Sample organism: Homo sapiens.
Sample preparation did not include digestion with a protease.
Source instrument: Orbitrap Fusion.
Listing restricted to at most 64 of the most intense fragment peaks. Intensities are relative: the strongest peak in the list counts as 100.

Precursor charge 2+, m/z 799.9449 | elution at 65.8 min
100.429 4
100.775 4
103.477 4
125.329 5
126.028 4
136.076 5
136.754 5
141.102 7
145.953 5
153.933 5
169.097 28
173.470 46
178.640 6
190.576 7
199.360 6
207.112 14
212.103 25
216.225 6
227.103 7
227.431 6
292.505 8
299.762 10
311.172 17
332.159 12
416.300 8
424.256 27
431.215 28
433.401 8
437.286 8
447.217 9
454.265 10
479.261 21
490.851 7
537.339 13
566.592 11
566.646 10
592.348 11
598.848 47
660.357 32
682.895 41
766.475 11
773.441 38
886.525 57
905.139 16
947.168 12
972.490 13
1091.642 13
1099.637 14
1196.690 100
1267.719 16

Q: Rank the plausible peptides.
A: SFPAPNVILTKPEVS
Confidence in the match: secure
Competing matches: none in contention

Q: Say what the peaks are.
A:
- y4, 431.215
- y6, 660.357
- y7, 773.441
- y8, 886.525
- y10, 1099.637
- y11, 1196.690
- y11(2+), 598.848
- y12, 1267.719
- y13(2+), 682.895
- b3, 332.159
- a2, 207.112
- int(PA-CO), 141.102
- int(PA), 169.097
- int(PN), 212.103
- int(PE), 227.103
- int(PNV), 311.172
- int(PNVI), 424.256
- int(KPEV), 454.265
- int(PAPNV), 479.261
- int(PNVIL), 537.339
- int(PAPNVI), 592.348

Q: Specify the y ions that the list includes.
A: y4, y6, y7, y8, y10, y11, y12 and y13.

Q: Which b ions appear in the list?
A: b3.

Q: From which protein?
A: Intercellular adhesion molecule 1 (ICAM1, P05362), residues 309 to 323.